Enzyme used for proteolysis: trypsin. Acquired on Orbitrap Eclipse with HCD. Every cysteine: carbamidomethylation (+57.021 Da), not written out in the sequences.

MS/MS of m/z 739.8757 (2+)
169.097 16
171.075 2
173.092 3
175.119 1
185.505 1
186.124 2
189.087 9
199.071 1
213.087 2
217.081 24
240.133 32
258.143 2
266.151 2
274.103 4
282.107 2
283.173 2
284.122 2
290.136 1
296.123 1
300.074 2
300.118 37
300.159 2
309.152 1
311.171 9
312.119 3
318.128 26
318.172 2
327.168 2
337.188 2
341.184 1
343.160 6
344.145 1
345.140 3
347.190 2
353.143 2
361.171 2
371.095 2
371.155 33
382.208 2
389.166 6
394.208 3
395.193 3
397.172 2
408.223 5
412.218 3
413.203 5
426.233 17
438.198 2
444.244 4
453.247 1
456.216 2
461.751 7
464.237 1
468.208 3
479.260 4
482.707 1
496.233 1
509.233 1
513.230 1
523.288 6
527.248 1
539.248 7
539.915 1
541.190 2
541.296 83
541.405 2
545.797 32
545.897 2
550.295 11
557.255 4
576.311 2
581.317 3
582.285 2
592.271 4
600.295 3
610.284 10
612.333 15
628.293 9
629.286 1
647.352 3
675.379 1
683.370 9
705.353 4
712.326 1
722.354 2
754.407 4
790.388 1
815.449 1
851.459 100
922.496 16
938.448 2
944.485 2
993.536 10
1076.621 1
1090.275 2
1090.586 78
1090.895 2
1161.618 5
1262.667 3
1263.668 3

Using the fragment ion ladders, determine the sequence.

Since the precursor at m/z 739.8757 has charge 2+, its neutral mass is 1477.737 Da.

Starting from water plus a proton (19.018), the y series reads from the C-terminus:
y 347.190: +328.172 = an open gap
y 444.244: +97.054 = P
y 541.296: +97.052 = P
y 612.333: +71.037 = A
y 683.370: +71.037 = A
y 754.407: +71.037 = A
y 851.459: +97.052 = P
y 922.496: +71.037 = A
y 993.536: +71.040 = A
y 1090.586: +97.050 = P
y 1161.618: +71.032 = A
y 1262.667: +101.049 = T
Last y -> MH+ (whole peptide): 216.08 = a mass that would fit D + T, or E + S

b series, reading in from the N-terminus, initial value a proton (1.007):
b2 217.081: +216.074 = a mass that would fit D + T, or E + S
b3 318.128: +101.047 = T
b4 389.166: +71.038 = A
b6 557.255: +168.089 = a mass that would fit A + P
b7 628.293: +71.038 = A
b 938.448: +310.155 = an open gap

Partial sequence: [216.074]TAPAAPAAAPP[328.172].

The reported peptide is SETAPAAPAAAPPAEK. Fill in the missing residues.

The gap of 216.074 is SE, calculated 216.075.
The gap of 328.172 is AEK, calculated 328.175.
Calculated mass 1477.741 Da; observed 1477.737 Da.

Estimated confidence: 0.99
Fragment assignments:
  169.097 int(AP)
  173.092 int(TA)
  189.087 a2
  199.071 b2-H2O
  217.081 b2
  240.133 int(APA)
  258.143 y2-H2O
  266.151 int(APP)
  290.136 a3
  300.118 b3-H2O
  311.171 int(APAA)
  318.128 b3
  337.188 int(PAAP)
  341.184 int(TAPA)
  347.190 y3
  361.171 a4
  371.155 b4-H2O
  389.166 b4
  395.193 int(PPAE)
  408.223 int(PAAPA)
  426.233 y9++
  444.244 y4
  461.751 y10++
  468.208 b5-H2O
  479.260 int(PAAPAA)
  523.288 y5-H2O
  539.248 b6-H2O
  541.296 y5
  545.797 y12++
  557.255 b6
  581.317 y13++
  600.295 a7
  610.284 b7-H2O
  612.333 y6
  628.293 b7
  683.370 y7
  754.407 y8
  851.459 y9
  922.496 y10
  938.448 b11
  993.536 y11
  1090.586 y12
  1161.618 y13
  1262.667 y14
  1263.668 y14 isotope